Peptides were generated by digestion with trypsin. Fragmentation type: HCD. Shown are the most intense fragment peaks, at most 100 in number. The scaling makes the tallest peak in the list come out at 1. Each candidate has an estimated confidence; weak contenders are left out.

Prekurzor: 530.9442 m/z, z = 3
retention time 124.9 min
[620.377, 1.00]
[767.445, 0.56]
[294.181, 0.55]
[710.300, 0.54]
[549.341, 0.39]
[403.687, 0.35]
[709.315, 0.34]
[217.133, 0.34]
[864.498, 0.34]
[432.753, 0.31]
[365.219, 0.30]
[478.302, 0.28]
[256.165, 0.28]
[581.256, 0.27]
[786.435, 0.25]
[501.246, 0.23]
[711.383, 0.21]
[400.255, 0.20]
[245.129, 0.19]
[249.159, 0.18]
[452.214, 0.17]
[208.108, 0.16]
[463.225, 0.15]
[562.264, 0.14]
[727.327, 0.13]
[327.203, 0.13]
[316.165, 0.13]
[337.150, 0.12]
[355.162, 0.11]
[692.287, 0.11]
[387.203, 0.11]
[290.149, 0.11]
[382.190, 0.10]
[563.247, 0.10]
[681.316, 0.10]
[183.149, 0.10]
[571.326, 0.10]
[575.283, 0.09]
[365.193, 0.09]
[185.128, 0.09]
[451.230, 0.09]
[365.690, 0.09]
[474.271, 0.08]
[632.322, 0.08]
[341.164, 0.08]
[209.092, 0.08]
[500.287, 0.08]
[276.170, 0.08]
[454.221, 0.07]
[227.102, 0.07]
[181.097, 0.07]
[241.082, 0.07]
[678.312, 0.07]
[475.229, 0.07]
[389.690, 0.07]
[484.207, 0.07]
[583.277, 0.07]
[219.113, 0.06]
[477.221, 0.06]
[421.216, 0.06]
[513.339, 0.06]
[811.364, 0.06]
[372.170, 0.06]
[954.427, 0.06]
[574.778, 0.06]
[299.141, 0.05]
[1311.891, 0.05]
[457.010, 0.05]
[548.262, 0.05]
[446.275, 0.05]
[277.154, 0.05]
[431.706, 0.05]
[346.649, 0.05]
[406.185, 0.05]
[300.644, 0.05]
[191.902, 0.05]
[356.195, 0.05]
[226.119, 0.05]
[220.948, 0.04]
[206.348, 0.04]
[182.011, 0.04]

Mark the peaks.
294.181 (y2 +FK), 365.219 (y3 +A), 478.302 (y4 +L), 549.341 (y5 +A), 620.377 (y6 +A), 767.445 (y7 +F), 864.498 (y8 +P), 432.753 (y8^2), 226.119 (b2 +QP), 727.327 (b6), 276.170 (y2-H2O), 277.154 (y2-NH3), 208.108 (b2-H2O), 209.092 (b2-NH3), 451.230 (b4-H2O), 452.214 (b4-NH3), 581.256 (b5-NH3), 709.315 (b6-H2O), 710.300 (b6-NH3), 355.162 (b6-H2O^2), 403.687 (b7-H2O^2), 954.427 (b8-NH3), 477.221 (b8-H2O^2), 548.262 (b10-H2O^2), 185.128 (int AL), 217.133 (int PF-CO), 219.113 (int FA), 227.102 (int EP), 245.129 (int PF), 256.165 (int AAL), 290.149 (int FAA), 316.165 (int PFA), 327.203 (int AALA), 387.203 (int PFAA), 500.287 (int PFAAL), 571.326 (int PFAALA)

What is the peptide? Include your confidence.
QPKDEEPFAALAFK, 0.99